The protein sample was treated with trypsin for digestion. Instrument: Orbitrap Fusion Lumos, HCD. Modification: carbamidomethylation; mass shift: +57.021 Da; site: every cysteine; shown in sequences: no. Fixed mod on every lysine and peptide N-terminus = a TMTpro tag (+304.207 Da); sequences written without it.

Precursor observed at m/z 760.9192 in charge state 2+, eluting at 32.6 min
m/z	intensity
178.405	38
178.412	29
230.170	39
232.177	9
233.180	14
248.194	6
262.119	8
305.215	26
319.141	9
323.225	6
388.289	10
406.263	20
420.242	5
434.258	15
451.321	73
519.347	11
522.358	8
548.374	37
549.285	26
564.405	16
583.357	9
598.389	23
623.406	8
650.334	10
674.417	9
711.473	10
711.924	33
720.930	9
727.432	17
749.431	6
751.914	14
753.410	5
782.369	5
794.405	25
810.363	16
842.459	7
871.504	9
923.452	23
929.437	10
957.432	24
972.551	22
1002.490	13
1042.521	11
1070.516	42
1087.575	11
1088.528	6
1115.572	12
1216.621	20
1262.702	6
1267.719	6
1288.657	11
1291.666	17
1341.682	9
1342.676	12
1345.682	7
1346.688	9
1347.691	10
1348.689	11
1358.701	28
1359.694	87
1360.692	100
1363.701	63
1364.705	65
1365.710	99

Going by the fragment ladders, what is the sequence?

Precursor m/z = 760.9192, charge = 2+, neutral mass = 1519.824 Da.

y series from the C-terminal end, starting value H2O + H+ (19.018):
y1 451.321: +432.303 = K(+304.21)
y2 564.405: +113.084 = L/I
y3 711.473: +147.068 = F
y4 871.504: +160.031 = C(+57.02)
y5 972.551: +101.047 = T
y6 1087.575: +115.024 = D
Mass difference, last y ion to MH+: 433.26 = E with the terminal +304.21

Here is the b series, read from the N-terminus and starting from a proton (1.007):
b1 434.258: +433.251 = E with the terminal +304.21
b2 549.285: +115.027 = D
b3 650.334: +101.049 = T
b4 810.363: +160.029 = C(+57.02)
b5 957.432: +147.069 = F
b6 1070.516: +113.084 = L/I
Delta mass, final b ion to full peptide (MH+ minus water): 432.30 = K(+304.21)

The peptide matched here is EDTCFLK; its mass is calculated as 1519.820 Da. The ladders do not distinguish L from I.

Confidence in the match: 99%
Identified fragments: intact tag = 305.22, a1 = 406.26, b1 = 434.26, y1 = 451.32, b2 = 549.29, y2 = 564.41, b3 = 650.33, y3 = 711.47, p-H2O++ = 751.91, a4 = 782.37, b4 = 810.36, y4 = 871.50, a5 = 929.44, b5 = 957.43, y5 = 972.55, a6 = 1042.52, b6 = 1070.52, y6 = 1087.58